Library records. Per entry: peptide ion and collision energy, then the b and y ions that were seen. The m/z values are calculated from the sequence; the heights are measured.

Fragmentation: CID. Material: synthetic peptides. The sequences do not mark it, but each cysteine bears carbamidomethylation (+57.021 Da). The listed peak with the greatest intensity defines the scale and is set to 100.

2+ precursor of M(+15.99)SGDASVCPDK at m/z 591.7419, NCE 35
235.075	15	b2
262.140	9	y2
292.096	5	b3
359.193	82	y3
388.684	7	y7++
407.123	24	b4
446.197	2	y8++
478.160	24	b5
518.224	11	y10++
519.223	100	y4
565.192	20	b6
618.292	33	y5
664.261	16	b7
705.324	49	y6
776.361	49	y7
824.291	40	b8
891.388	22	y8
921.344	5	b9
948.409	47	y9
1035.441	27	y10
1036.371	25	b10

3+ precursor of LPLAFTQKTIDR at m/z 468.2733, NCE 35
175.119	2	y1
211.144	4	b2
252.642	1	y4++
395.265	1	b4
403.230	2	y3
431.243	100	y7++
450.271	7	b8++
504.278	8	y4
540.296	9	y9++
542.334	1	b5
596.838	30	y10++
614.850	2	b11++
632.373	1	y5
645.364	21	y11++

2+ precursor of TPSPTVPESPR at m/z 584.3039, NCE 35
175.119	4	y1
199.108	26	b2
272.172	22	y2
286.140	23	b3
293.153	17	y5++
342.687	6	y6++
359.204	56	y3
383.193	2	b4
441.738	51	y8++
484.240	7	b5
485.254	60	y9++
488.246	7	y4
533.780	24	y10++
684.367	17	y6
785.415	13	y7
809.404	11	b8
882.468	100	y8
896.436	20	b9
969.500	43	y9

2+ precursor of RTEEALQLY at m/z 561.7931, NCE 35
182.081	8	y1
295.165	22	y2
350.685	4	b6++
387.199	1	b3
414.714	16	b7++
423.224	11	y3
471.256	100	b8++
516.241	2	b4
536.308	3	y4
587.278	4	b5
700.362	17	b6
828.421	52	b7
941.505	29	b8

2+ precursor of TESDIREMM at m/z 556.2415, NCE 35
231.098	33	b2
281.099	4	y2
318.130	4	b3
410.141	2	y3
416.196	5	b7++
433.157	10	b4
441.196	2	y7++
481.716	17	b8++
505.718	2	y8++
546.241	3	b5
566.242	19	y4
679.327	15	y5
702.342	7	b6
794.354	11	y6
831.384	9	b7
881.386	100	y7
962.425	25	b8

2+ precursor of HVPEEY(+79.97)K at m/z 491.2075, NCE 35
237.135	35	b2
373.144	1	y5++
390.142	13	y2
418.155	1	b6++
422.678	4	y6++
463.230	2	b4
519.185	2	y3
592.273	10	b5
648.228	1	y4
745.280	100	y5
835.302	4	b6
844.349	7	y6

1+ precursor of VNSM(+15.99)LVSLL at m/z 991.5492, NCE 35
332.218	1	y3
431.286	1	y4
448.186	2	b4
544.370	8	y5
561.270	14	b5
660.339	39	b6
691.406	2	y6
747.371	10	b7
778.438	10	y7
860.455	100	b8
892.481	3	y8

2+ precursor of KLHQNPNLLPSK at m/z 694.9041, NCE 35
234.145	5	y2
242.186	2	b2
331.198	63	y3
379.245	5	b3
416.725	1	b7++
444.282	13	y4
473.267	4	b8++
505.785	2	y9++
507.304	4	b4
529.809	4	b9++
557.366	7	y5
574.315	54	y10++
578.335	4	b10++
621.347	12	b5
621.851	4	b11++
630.857	20	y11++
671.409	6	y6
768.461	17	y7
832.442	2	b7
882.504	16	y8
945.526	13	b8
1010.563	13	y9
1058.611	100	b9
1147.622	5	y10
1242.695	3	b11
1260.706	3	y11

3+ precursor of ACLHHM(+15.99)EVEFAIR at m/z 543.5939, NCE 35
175.119	11	y1
232.075	11	b2
241.613	2	b4++
288.203	7	y2
310.142	4	b5++
318.179	1	y5++
345.159	4	b3
359.240	15	y3
367.713	4	y6++
383.660	14	b6++
432.235	4	y7++
448.181	67	b7++
482.218	11	b4
497.715	100	b8++
505.752	13	y8++
506.309	59	y4
562.237	47	b9++
574.282	33	y9++
619.277	14	b5
635.351	91	y5
642.811	48	y10++
671.289	17	b11++
699.353	79	y11++
727.831	5	b12++
734.420	20	y6
766.312	5	b6
779.369	8	y12++
863.462	10	y7
895.355	3	b7
994.423	3	b8
1010.498	1	y8
1147.556	2	y9

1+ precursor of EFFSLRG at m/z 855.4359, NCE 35
277.118	3	b2
345.224	5	y3
424.187	3	b3
432.257	3	y4
511.219	2	b4
579.325	7	y5
624.303	3	b5
726.393	100	y6
780.404	41	b6

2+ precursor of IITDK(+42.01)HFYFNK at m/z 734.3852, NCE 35
227.175	5	b2
261.156	11	y2
328.223	3	b3
375.711	3	b6++
408.224	16	y3
428.211	3	y6++
443.250	6	b4
449.245	1	b7++
513.264	13	y7++
530.777	3	b8++
570.777	5	y8++
571.287	28	y4
604.311	5	b9++
613.356	8	b5
621.301	100	y9++
661.332	11	b10++
677.843	37	y10++
718.356	24	y5
750.414	12	b6
855.415	25	y6
897.483	26	b7
1025.520	22	y7
1060.546	34	b8
1140.547	11	y8
1207.615	30	b9
1241.595	38	y9
1321.658	18	b10

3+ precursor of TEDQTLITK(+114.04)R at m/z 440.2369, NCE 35
175.119	4	y1
231.098	22	b2
259.656	16	y3++
316.198	42	y4++
346.124	3	b3
372.740	7	y5++
417.257	19	y2
423.264	3	y6++
474.183	3	b4
487.293	5	y7++
518.305	100	y3
544.807	61	y8++
572.796	2	b9++
575.231	29	b5
609.328	8	y9++
631.389	74	y4
688.315	40	b6
744.473	4	y5
801.399	4	b7
845.520	2	y6

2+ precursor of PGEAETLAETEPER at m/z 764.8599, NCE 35
284.124	12	b3
355.161	16	b4
401.214	44	y3
484.204	27	b5
523.262	2	y9++
530.257	20	y4
585.251	9	b6
587.783	1	y10++
623.302	1	y11++
631.305	45	y5
698.336	25	b7
716.334	4	y13++
760.347	7	y6
769.373	2	b8
831.384	100	y7
898.415	20	b9
944.468	45	y8
999.463	12	b10
1045.516	60	y9
1128.505	22	b11
1174.559	25	y10
1245.596	17	y11
1354.601	4	b13
1374.638	4	y12
1431.660	5	y13

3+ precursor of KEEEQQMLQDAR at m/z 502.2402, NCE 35
175.119	2	y1
245.124	5	y4++
246.156	12	y2
258.145	2	b2
301.666	13	y5++
322.648	7	b5++
361.183	24	y3
367.187	11	y6++
387.187	34	b3
431.216	12	y7++
452.197	44	b7++
489.242	100	y4
495.245	7	y8++
508.740	9	b8++
516.230	8	b4
559.767	2	y9++
572.769	21	b9++
602.326	63	y5
630.282	14	b10++
644.289	12	b5
665.801	4	b11++
688.809	2	y11++
733.366	24	y6
772.347	29	b6
861.425	3	y7
903.388	18	b7
1016.472	5	b8